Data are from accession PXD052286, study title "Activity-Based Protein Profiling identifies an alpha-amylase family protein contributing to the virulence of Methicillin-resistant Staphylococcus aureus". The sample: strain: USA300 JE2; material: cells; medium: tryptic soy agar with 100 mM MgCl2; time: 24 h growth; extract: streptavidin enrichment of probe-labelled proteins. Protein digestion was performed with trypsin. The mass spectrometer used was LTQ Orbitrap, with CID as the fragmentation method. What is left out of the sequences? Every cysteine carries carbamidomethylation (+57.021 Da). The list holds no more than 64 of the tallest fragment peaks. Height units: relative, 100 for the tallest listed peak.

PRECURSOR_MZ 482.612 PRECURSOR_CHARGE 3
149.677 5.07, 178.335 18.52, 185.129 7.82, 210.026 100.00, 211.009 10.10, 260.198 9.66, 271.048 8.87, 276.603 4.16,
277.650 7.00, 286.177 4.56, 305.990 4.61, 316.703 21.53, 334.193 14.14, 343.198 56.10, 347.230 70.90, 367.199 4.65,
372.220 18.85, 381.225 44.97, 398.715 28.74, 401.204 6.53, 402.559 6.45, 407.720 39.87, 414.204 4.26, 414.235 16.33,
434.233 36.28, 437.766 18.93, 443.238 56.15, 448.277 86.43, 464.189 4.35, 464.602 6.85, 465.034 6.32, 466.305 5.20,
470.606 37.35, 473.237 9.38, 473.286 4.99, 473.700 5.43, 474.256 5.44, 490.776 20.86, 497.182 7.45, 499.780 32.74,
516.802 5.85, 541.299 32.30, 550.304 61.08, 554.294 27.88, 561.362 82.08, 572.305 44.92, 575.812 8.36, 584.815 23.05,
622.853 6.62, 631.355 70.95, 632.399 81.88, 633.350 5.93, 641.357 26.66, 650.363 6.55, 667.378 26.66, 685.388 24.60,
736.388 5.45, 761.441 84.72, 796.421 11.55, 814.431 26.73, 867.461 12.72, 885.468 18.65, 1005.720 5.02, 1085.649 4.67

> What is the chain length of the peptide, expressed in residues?
It has 15 residues.

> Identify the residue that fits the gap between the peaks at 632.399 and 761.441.
Taking the difference yields 129.042, in agreement with glutamate (E), residue mass 129.043.

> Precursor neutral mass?
It is 1444.814 Da, since (m/z − 1.00728) × 3 gives that value.

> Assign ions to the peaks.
{"y2+": 260.20, "y3+": 347.23, "y4+": 448.28, "y5+": 561.36, "y6+": 632.40, "y6++": 316.70, "y7+": 761.44, "y7++": 381.23, "y8++": 437.77, "y9++": 473.29, "y10++": 516.80, "y13++": 631.36, "b2+": 185.13, "b3+": 286.18, "b4+": 343.20, "b5+": 414.24, "b7+": 572.31, "b8+": 685.39, "b9+": 814.43, "b10+": 885.47, "y7-H2O++": 372.22, "b7-H2O+": 554.29, "b8-H2O+": 667.38, "b9-H2O+": 796.42, "b10-H2O+": 867.46, "int SAIE": 401.20}

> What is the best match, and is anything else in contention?
LATGASAIEAITSLK, near certain, 99%

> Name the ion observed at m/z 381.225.
The ion at m/z 381.225 is y7++, corresponding to the last 7 residues (EAITSLK), charge 2+.

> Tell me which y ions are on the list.
y2, y3, y4, y5, y6, y7, y8, y9, y10 and y13.

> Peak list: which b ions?
b2, b3, b4, b5, b7, b8, b9 and b10.